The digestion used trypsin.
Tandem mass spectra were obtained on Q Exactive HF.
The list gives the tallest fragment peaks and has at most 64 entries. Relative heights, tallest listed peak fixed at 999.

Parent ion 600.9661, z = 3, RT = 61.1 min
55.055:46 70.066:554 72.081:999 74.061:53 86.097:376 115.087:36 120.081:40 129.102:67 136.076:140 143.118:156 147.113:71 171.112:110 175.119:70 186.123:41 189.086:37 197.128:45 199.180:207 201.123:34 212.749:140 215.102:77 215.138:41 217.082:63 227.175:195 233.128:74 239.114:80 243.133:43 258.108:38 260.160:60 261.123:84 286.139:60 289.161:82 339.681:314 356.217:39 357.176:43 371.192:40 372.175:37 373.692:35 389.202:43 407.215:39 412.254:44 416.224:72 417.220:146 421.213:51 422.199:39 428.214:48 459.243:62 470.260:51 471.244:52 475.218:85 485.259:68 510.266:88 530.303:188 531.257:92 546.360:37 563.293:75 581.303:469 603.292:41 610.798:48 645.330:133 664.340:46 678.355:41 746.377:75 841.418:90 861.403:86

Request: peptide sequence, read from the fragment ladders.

The 3+ precursor at m/z 600.9661 corresponds to a neutral mass of 1799.876 Da.

y series (read from the C-terminus; start 19.018, water plus a proton):
y1 175.119: +156.101 = R
y2 289.161: +114.042 = N
y3 417.220: +128.059 = Q
y4 530.303: +113.083 = L/I
y5 645.330: +115.027 = D
y6 746.377: +101.047 = T
y7 861.403: +115.026 = D
Subtract the last y ion from the whole peptide (MH+): 939.48 = a stretch that the mass alone does not identify

b-ion series, N-terminus onward, starting at 1.007 (a proton):
b2 239.114: +238.107 = perhaps H + T (order unknown)
b 510.266: +271.152 = a stretch that the mass alone does not identify
b 581.303: +71.037 = A
b 678.355: +97.052 = P
b 841.418: +163.063 = Y

b 841.418 plus y 861.403 differs from the neutral mass plus two protons by 99.07 = V

Partial sequence: [gap 238.107][gap 271.152]APYVDTDLQNR. L is written for L/I.

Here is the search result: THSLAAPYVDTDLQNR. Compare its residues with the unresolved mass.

238.107 Da is TH, whose residues add up to 238.107.
271.152 Da is SLA, whose residues add up to 271.153.
Its calculated mass is 1799.880 Da, and the precursor gives 1799.876.

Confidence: 99%
Labelled peaks: [(175.119, "y(1)"), (289.161, "y(2)"), (417.220, "y(3)"), (530.303, "y(4)"), (645.330, "y(5)"), (746.377, "y(6)"), (373.692, "y(6)^2+"), (861.403, "y(7)"), (610.798, "y(10)^2+"), (239.114, "b(2)"), (510.266, "b(5)"), (581.303, "b(6)"), (678.355, "b(7)"), (339.681, "b(7)^2+"), (841.418, "b(8)"), (421.213, "b(8)^2+"), (422.199, "y(7)-H2O^2+"), (563.293, "b(6)-H2O"), (74.061, "a(1)"), (189.086, "internal DT-CO"), (201.123, "internal SL"), (215.102, "internal VD"), (217.082, "internal DT"), (233.128, "internal PY-CO"), (261.123, "internal PY"), (357.176, "internal DLQ"), (475.218, "internal PYVD"), (70.066, "imm(P)"), (72.081, "imm(V)"), (86.097, "imm(L/I)"), (136.076, "imm(Y)")]